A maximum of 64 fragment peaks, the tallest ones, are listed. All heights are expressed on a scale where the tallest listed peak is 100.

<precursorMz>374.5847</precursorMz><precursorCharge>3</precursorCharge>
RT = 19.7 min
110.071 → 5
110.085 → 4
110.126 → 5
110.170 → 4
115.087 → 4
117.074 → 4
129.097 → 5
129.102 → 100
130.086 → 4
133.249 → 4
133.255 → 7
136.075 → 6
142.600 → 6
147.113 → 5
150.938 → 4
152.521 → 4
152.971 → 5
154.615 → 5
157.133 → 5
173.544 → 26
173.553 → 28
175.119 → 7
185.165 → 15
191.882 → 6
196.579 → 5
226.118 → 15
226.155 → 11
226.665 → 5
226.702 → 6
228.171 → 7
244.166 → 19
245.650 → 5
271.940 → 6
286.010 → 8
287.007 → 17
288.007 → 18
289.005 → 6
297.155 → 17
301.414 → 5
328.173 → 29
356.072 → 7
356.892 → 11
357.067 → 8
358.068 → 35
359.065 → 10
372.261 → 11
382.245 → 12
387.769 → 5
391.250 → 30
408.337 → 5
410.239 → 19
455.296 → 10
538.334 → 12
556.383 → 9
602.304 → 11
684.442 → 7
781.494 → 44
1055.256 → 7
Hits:
1. LVKPQAIKPK: 0.99
Mods: none; Elemental formula: C53H96N14O12; Monoisotopic mass: 1120.7332 Da; Precursor error: -0.8 ppm; Intensity explained: 45%; Precursor neutral mass: 1120.732 Da; Termini: one end was not made by the enzyme; Order taken from the database: L1-V2, A6-I7
Fragment assignments:
110.071 → 5 ?
110.085 → 4 ?
110.126 → 5 ?
110.170 → 4 ?
115.087 → 4 ?
117.074 → 4 ?
129.097 → 5 ?
129.102 → 100 y1-H2O
130.086 → 4 y1-NH3
133.249 → 4 ?
133.255 → 7 ?
136.075 → 6 ?
142.600 → 6 ?
147.113 → 5 y1
150.938 → 4 ?
152.521 → 4 ?
152.971 → 5 ?
154.615 → 5 ?
157.133 → 5 ?
173.544 → 26 ?
173.553 → 28 ?
175.119 → 7 ?
185.165 → 15 a2
191.882 → 6 ?
196.579 → 5 ?
226.118 → 15 ?
226.155 → 11 y2-H2O
226.665 → 5 ?
226.702 → 6 ?
228.171 → 7 ?
244.166 → 19 y2
245.650 → 5 ?
271.940 → 6 ?
286.010 → 8 ?
287.007 → 17 ?
288.007 → 18 ?
289.005 → 6 ?
297.155 → 17 PQA internal
301.414 → 5 ?
328.173 → 29 ?
356.072 → 7 ?
356.892 → 11 ?
357.067 → 8 ?
358.068 → 35 ?
359.065 → 10 ?
372.261 → 11 y3
382.245 → 12 ?
387.769 → 5 ?
391.250 → 30 y7^2
408.337 → 5 ?
410.239 → 19 PQAI internal
455.296 → 10 y8^2
538.334 → 12 PQAIK internal
556.383 → 9 y5
602.304 → 11 ?
684.442 → 7 y6
781.494 → 44 y7
1055.256 → 7 ?

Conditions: The sample is from Mus musculus. The sample was digested using trypsin. Instrument and fragmentation method: Orbitrap Fusion Lumos, HCD.